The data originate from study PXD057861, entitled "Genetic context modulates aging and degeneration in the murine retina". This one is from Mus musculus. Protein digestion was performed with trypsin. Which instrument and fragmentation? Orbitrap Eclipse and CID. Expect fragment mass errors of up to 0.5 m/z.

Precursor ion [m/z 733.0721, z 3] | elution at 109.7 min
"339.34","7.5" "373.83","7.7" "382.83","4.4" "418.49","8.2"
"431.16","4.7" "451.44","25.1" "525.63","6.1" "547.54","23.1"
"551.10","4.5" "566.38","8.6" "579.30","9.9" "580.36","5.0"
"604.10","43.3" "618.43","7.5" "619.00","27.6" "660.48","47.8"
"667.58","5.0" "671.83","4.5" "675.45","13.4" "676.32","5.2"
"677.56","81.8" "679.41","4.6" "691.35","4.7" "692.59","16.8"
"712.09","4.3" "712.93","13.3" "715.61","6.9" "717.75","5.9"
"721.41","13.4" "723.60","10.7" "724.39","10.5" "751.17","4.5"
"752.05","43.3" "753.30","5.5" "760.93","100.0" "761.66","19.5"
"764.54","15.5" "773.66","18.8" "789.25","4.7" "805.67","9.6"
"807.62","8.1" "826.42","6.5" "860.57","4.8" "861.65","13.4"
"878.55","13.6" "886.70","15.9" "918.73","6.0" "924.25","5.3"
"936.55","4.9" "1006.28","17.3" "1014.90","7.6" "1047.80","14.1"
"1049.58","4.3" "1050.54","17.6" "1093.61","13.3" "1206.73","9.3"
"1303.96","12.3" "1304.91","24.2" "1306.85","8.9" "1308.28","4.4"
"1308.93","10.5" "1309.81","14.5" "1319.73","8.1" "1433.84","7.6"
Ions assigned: {"y1 +K[TMTpro]": 451.44, "y3 +PE": 677.56, "y3++": 339.34, "y4 +S": 764.54, "y4++": 382.83, "y5 +N": 878.55, "b6": 1093.61, "b6++": 547.54, "b7 +I": 1206.73, "b7++": 604.10, "b8 +L": 1319.73, "b8++": 660.48, "b9 +N": 1433.84, "b9++": 717.75, "b10++ +S": 760.93, "y5-H2O": 860.57, "b10-H2O++": 752.05, "a5": 936.55}
Candidates, best first:
- [TMTpro]-SVFYYEILNSPEK[TMTpro]	almost certain, 99%
Mods: a TMTpro tag on the N-terminus and a TMTpro tag on K13; Formula: C91[13C]14H159N17[15N]4O29; Monoisotopic mass: 2196.1964 Da; Matched intensity: 50%; Backbone bonds with an ion: 6 of 12; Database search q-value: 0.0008; Observed mass: 2196.194 Da; Peptide ends: one end was not made by the enzyme; Stretches of unproven order: S1-E6, P11-E12